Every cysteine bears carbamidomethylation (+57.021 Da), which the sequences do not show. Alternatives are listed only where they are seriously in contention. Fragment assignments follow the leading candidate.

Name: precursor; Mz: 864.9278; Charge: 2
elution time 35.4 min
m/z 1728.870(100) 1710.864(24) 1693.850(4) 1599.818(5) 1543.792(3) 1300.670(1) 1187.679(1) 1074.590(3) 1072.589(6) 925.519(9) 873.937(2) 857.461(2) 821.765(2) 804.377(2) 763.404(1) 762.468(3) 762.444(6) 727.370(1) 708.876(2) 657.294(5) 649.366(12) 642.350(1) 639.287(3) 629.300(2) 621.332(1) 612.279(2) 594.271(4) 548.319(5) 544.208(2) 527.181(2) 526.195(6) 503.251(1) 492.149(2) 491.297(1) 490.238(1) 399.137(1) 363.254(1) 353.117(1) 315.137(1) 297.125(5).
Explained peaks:
- 1728.87: parent
- 649.37: y6
- 925.52: y8
- 526.20: b5-H2O
- 1072.59: y9
- 762.44: y7
- 548.32: y5
- 297.13: b3-H2O
- 1599.82: y14
- 657.29: b6
- 639.29: b6-H2O
- 544.21: b5
- 527.18: b5-NH3
- 804.38: b7
- 629.30: a6
- 763.40: y13-NH3++
- 1300.67: y11
- 491.30: y4
- 315.14: b3
Peptide: EGQNDIFYITGESKK (90%)
Cleavages seen: 10 of 14

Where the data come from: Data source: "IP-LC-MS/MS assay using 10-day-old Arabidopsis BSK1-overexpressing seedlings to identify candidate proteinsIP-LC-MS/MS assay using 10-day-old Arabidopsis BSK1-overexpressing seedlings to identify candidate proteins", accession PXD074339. Organism: Arabidopsis thaliana. Conditions of this sample: material: seedlings; time: 10 days; extract: anti-GFP immunoprecipitation. Enzyme used for proteolysis: trypsin. Acquired on timsTOF Pro with CID.